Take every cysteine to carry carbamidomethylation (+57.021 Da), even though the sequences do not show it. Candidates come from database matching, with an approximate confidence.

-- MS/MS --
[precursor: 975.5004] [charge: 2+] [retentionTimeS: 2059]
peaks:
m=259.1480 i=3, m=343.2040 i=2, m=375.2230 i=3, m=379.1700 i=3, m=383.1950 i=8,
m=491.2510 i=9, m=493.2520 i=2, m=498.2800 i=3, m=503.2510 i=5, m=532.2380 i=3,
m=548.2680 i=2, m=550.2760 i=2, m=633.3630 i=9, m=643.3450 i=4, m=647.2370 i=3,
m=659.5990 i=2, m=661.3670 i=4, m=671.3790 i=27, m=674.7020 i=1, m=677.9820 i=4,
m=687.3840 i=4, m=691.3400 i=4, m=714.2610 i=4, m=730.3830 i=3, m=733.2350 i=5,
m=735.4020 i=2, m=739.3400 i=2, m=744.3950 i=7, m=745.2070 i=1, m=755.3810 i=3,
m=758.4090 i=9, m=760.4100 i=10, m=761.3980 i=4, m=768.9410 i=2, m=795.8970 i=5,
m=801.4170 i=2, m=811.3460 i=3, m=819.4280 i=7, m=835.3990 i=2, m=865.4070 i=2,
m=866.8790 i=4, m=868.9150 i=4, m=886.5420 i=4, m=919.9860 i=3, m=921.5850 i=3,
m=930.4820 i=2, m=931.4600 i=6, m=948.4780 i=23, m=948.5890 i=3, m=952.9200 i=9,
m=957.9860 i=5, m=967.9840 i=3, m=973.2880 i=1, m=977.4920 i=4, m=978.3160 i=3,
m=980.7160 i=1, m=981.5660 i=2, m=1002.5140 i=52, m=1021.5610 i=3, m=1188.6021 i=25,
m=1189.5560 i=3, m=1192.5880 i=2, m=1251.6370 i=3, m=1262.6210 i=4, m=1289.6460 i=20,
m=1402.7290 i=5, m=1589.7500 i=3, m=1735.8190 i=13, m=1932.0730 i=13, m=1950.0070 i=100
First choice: ITFEGLTGEPFSPAQVEK, probability 99%
Chemical formula: C89H136N20O29; Monoisotopic mass: 1948.9782 Da; Explained intensity: 63%; Cleavages seen: 9 of 17; Protein match: Eukaryotic translation elongation factor 1 epsilon-1 (AM587_10016845, W2LIA0)
Annotated peaks:
mz,ion
375.2230,y3
491.2510,b4
493.2520,y9-17^2
548.2680,b5
633.3630,a6
643.3450,b6-18
661.3670,b6
671.3790,y6
730.3830,y14^2
744.3950,b7-18
758.4090,y7
801.4170,b8-18
819.4280,b8
948.4780,b9
1002.5140,y9
1188.6021,y11
1192.5880,b11
1289.6460,y12
1402.7290,y13
1950.0070,precursor

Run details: The sample was taken from Phytophthora nicotianae. Recorded for this sample: material: zoospore flagella membrane fraction; time: zoospore stage; medium: V8 liquid medium, then 2% water agar for 7 days, zoospores released in water; extract: membrane-enriched (Mem-PER), SDS-PAGE gel band in-gel tryptic digest. Cleaved with trypsin. Spectrometer: timsTOF Pro.